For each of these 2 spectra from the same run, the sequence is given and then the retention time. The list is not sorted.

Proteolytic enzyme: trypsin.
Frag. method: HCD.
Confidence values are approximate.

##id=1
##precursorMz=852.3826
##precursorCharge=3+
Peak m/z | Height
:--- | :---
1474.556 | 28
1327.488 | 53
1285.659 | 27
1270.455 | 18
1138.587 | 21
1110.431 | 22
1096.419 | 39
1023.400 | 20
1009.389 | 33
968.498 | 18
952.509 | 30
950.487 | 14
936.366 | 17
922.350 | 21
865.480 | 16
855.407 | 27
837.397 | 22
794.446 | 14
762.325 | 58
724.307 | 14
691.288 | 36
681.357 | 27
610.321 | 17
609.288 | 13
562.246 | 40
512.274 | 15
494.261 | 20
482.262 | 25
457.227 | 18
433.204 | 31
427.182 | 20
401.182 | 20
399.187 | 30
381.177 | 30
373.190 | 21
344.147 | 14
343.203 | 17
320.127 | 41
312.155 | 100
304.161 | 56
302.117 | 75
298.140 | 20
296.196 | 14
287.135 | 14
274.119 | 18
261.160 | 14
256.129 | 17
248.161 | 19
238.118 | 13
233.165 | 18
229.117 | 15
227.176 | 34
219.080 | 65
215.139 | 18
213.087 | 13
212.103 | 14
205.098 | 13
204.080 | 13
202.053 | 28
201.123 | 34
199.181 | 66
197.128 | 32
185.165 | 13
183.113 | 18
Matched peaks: [(304.161, "y(2)"), (433.204, "y(3)"), (562.246, "y(4)"), (691.288, "y(5)"), (762.325, "y(6)"), (922.350, "y(7)"), (1009.389, "y(8)"), (1096.419, "y(9)"), (1270.455, "y(10)"), (1327.488, "y(11)"), (1474.556, "y(12)"), (227.176, "b(2)"), (457.227, "b(4)"), (855.407, "b(8)"), (968.498, "b(9)"), (1285.659, "b(12)"), (287.135, "y(2)-NH3"), (837.397, "b(8)-H2O"), (950.487, "b(9)-H2O"), (199.181, "a(2)"), (312.155, "internal DPV"), (344.147, "internal LDD"), (399.187, "internal PVDS"), (427.182, "internal DDPV"), (512.274, "internal PVDSI")]
Proposed peptide: LLDDPVDSIIFGC[Propionamide]SSC[Carbamidomethyl]AEEEER, 0.90
Elution time: 66.9 minutes

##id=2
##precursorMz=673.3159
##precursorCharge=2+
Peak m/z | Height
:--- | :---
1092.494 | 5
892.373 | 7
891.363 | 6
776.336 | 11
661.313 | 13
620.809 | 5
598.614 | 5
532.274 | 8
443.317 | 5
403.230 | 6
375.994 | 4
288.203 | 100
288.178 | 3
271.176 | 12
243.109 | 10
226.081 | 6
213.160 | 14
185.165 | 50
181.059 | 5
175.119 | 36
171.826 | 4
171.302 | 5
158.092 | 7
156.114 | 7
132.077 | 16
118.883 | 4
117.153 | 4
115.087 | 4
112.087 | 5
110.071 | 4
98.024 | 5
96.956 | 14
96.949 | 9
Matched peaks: [(175.119, "y(1)"), (288.203, "y(2)"), (403.230, "y(3)"), (532.274, "y(4)"), (661.313, "y(5)"), (776.336, "y(6)"), (891.363, "y(7)"), (213.160, "b(2)"), (158.092, "y(1)-NH3"), (271.176, "y(2)-NH3"), (185.165, "a(2)"), (243.109, "internal NQ"), (112.087, "R-NH3 immonium")]
Proposed peptide: LVNQDDEEDLR, 0.99
Elution time: 19.9 minutes